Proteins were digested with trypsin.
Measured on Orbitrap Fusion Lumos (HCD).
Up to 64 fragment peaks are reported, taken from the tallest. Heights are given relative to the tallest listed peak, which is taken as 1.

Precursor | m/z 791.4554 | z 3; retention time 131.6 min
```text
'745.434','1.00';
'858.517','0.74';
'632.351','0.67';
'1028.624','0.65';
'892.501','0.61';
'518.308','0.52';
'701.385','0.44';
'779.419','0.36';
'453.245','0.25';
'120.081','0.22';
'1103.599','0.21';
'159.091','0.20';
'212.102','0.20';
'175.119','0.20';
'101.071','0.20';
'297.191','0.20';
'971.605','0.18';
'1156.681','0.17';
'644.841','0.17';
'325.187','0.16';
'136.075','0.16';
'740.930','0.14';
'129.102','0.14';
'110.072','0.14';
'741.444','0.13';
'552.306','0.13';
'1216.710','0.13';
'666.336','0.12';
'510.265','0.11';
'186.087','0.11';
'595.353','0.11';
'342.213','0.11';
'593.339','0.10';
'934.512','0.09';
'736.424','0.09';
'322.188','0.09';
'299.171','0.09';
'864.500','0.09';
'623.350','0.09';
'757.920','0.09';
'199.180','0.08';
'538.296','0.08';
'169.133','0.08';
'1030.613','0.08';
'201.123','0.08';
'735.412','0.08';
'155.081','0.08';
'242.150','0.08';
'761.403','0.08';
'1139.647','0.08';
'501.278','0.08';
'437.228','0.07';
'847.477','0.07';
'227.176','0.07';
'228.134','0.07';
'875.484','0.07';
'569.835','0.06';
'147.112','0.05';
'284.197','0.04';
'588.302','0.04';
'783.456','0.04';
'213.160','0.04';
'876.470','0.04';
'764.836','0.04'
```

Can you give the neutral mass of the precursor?
It is 2371.344 Da, since (m/z − 1.00728) × 3 gives that value.

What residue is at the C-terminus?
R, that is, arginine.

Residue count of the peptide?
The peptide is 21 residues long.

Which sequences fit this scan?
IWHTQLLPGGLQGLILNPVFR (confidence 99%)

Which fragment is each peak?
mz,ion
745.434,y6
858.517,y7
632.351,y5
1028.624,y9
892.501,b7
518.308,y4
701.385,b13^2
779.419,b6
453.245,PGGLQ internal
120.081,imm(F)
1103.599,b10
159.091,imm(W)
212.102,NP internal
175.119,y1
101.071,imm(Q)
971.605,y8
1156.681,y10
325.187,LNP internal
740.930,y14^2
110.072,imm(H)
552.306,b10^2
666.336,b5
510.265,PGGLQG internal
186.087,QG internal
322.188,y2
299.171,GLQ internal
757.920,b14^2
199.180,LL-CO internal
155.081,PG internal
242.150,QL internal
761.403,b6-H2O
1139.647,y10-NH3
501.278,y4-NH3
437.228,b3
227.176,LL internal
228.134,LN internal
875.484,b7-NH3
284.197,GLI internal